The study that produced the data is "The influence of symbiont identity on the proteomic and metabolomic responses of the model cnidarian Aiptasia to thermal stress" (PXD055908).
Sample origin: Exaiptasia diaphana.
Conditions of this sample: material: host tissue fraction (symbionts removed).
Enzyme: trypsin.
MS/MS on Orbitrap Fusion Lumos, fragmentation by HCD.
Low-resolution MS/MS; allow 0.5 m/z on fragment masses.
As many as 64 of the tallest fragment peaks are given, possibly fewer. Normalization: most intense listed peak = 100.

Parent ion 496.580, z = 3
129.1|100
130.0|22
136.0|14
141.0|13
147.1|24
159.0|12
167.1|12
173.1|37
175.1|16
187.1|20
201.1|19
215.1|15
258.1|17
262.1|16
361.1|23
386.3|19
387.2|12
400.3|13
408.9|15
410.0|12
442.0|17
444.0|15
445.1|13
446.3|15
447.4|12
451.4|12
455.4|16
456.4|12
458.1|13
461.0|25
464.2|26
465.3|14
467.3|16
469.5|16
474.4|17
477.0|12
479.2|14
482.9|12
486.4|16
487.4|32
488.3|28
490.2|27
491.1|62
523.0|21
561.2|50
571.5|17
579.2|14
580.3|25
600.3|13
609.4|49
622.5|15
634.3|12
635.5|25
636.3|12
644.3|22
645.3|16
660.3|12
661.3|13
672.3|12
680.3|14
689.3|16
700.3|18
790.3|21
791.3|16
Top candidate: (+57.02)-AEKHEFQAEVSR
Probability correct: 45%
Other contenders: AEKH(+57.02)EFQAEVSR [35%]; AEKHE(+57.02)FQAEVSR [5%]
The peaks do not settle the modification site.
Protein match: Histidine kinase/HSP90-like ATPase domain-containing protein (A0A913XNS9); Protein positions: 81-92; Taxon: Exaiptasia diaphana; Observed mass: 1486.718 Da
Peak assignments (best match):
129.1  b1
561.2  y5
490.2  y4
464.2  b7 2+
361.1  y3
258.1  b2
689.3  y6
262.1  y2
175.1  y1
680.3  y11 2+
400.3  b6 2+